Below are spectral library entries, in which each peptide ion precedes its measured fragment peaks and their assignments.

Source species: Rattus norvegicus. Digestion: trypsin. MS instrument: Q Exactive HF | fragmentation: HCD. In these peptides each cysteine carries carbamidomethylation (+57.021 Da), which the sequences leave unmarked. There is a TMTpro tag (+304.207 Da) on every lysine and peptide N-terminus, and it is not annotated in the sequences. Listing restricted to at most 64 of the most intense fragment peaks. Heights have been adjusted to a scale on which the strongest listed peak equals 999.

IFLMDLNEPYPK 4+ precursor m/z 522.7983
120.0810|308 <immonium F>,136.0757|406 <immonium Y>,159.0916|48,
169.1336|37,175.1190|53,183.1128|40,
185.0558|41,199.0711|25,201.0690|30,
201.1233|149 <internal DL-CO>,211.1074|34,216.0979|37 <internal NE-CO>,
226.0821|131 <internal NE-H2O>,227.1027|34 <internal EP>,228.1342|57 <internal LN>,
229.1184|82 <internal DL>,230.1700|160,233.1282|189 <internal PY-CO>,
233.1802|32,244.0923|109 <internal NE>,247.0745|151 <internal MD>,
248.1935|28,261.1234|45 <internal PY>,274.6896|387 <y(2)++>,
282.1084|31,304.0215|125,304.0326|57,
304.2302|36,305.2141|316 <whole tag>,321.2093|30,
323.1346|65 <internal NEP-H2O>,323.2247|38,341.1457|46 <internal NEP>,
343.1613|42 <internal DLN>,348.2564|95,357.1769|47 <internal LNE>,
360.1583|74 <internal LMD>,376.2510|490,388.2871|70,
390.3029|251 <a(1)>,418.2979|822 <b(1)>,424.2879|62,
437.7421|37,451.3194|609 <y(1)>,452.2823|183,
466.2529|39,475.3188|27,495.3249|156,
508.3408|39,508.7970|47,537.3717|56 <a(2)>,
547.3712|27,548.3723|999 <y(2)>,564.3631|29,
565.3663|759 <b(2)>,639.3810|25,650.4562|92 <a(3)>,
678.4503|520 <b(3)>,696.6236|31,711.4343|26 <y(3)>,
808.4875|45 <y(4)>,809.4903|91 <b(4)>,924.5172|403 <b(5)>,
1037.6024|34 <b(6)>
Conf.: 99%

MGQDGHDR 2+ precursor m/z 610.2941
157.1083|30 <y(1)-H2O>,158.0925|81 <y(1)-NH3>,175.1191|999 <y(1)>,
183.1494|24,195.0878|128 <internal GH>,209.8494|187,
209.8558|144,230.1702|121,233.1805|57,
239.0950|42,248.1944|24,253.0934|54 <internal HD>,
255.1089|29,273.1189|29 <y(2)-NH3>,285.0096|50,
290.1460|62 <y(2)>,292.1041|33,303.0201|23,
304.0254|208,305.2145|91 <whole tag>,306.1595|26,
310.1147|72 <internal DGH>,323.2249|29,349.1624|24,
355.0699|79,363.1803|35,367.1729|22,
376.4253|22,393.1510|27,408.2596|113 <a(1)>,
410.1781|28 <y(3)-NH3>,427.2046|24 <y(3)>,435.2142|28,
436.2550|267 <b(1)>,437.2214|39,449.1899|31,
453.2818|89,454.2655|209,466.2158|23 <y(4)-H2O>,
467.2001|72 <y(4)-NH3>,484.2263|617 <y(4)>,493.2781|28 <b(2)>,
550.3347|233,568.3450|65,582.2261|38 <y(5)-NH3>,
592.3557|37,593.3403|635 <a(3)>,621.3355|25 <b(3)>,
736.3624|64 <b(4)>,767.3039|24 <y(7)-NH3>,784.3337|22 <y(7)>,
790.5865|23,793.3836|58 <b(5)>,890.3488|31,
1041.4180|37,1045.4275|36,1046.4376|38,
1058.4427|55,1059.4426|93,1062.4534|56,
1063.4585|67,1064.4617|109,1092.4482|23,
1128.9305|23
Conf.: 99%